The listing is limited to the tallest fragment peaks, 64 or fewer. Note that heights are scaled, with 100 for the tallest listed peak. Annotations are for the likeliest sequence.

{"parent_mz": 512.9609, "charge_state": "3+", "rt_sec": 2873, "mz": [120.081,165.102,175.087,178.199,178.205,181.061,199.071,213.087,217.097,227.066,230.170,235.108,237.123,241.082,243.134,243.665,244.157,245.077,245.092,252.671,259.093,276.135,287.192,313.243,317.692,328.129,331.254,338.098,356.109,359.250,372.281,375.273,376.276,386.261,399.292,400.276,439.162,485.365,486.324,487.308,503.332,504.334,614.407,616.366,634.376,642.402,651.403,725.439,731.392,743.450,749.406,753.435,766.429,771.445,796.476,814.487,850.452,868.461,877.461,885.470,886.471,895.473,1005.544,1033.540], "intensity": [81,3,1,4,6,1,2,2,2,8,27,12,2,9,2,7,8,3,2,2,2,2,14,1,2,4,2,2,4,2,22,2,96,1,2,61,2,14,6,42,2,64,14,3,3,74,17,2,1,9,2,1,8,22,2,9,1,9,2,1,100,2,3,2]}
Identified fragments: 376.276 y1 +K[+229.1629]; 504.334 y2 +Q; 252.671 y2²⁺; 651.403 y3 +F; 766.429 y4 +D; 895.473 y5 +E; 287.192 b1 +[+229.1629]-G; 400.276 b2 +L; 642.402 b4 +LE; 771.445 b5 +E; 886.471 b6 +D; 1033.540 b7 +F; 359.250 y1-NH3; 486.324 y2-H2O; 487.308 y2-NH3; 244.157 y2-NH3²⁺; 634.376 y3-NH3; 317.692 y3-NH3²⁺; 749.406 y4-NH3; 877.461 y5-H2O; 753.435 b5-H2O; 868.461 b6-H2O; 372.281 a2; 485.365 a3; 614.407 a4; 743.450 a5; 1005.544 a7; 227.066 int ED-H2O; 241.082 int EE-H2O; 243.134 int LE; 245.077 int ED; 259.093 int EE; 276.135 int FQ; 120.081 F immonium; 230.170 whole tag
Candidate sequences:
  [+229.1629]-GLLEEDFQK[+229.1629] (0.99)
Modifications: a TMT 6/10/11-plex tag on the N-terminus and a TMT 6/10/11-plex tag on K9 | Formula: C64[13C]8H115N13[15N]2O21 | Calculated mass: 1535.8601 Da | Mass error: +0.5 ppm | Matched intensity: 90% | Cleavages seen: 7 of 8 | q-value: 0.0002

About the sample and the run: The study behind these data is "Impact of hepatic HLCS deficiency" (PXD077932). Sample source (organism): Mus musculus. Recorded for this sample: run type: fraction series; material: liver; genotype: Hlcs floxed; time: 24 h fasted; tmt mix: eGFP-injected control and iCre-injected Hlcs liver knockout; fraction: 2. Peptides were produced with trypsin as the protease. Fragment spectra were generated by HCD and measured on Orbitrap Fusion Lumos.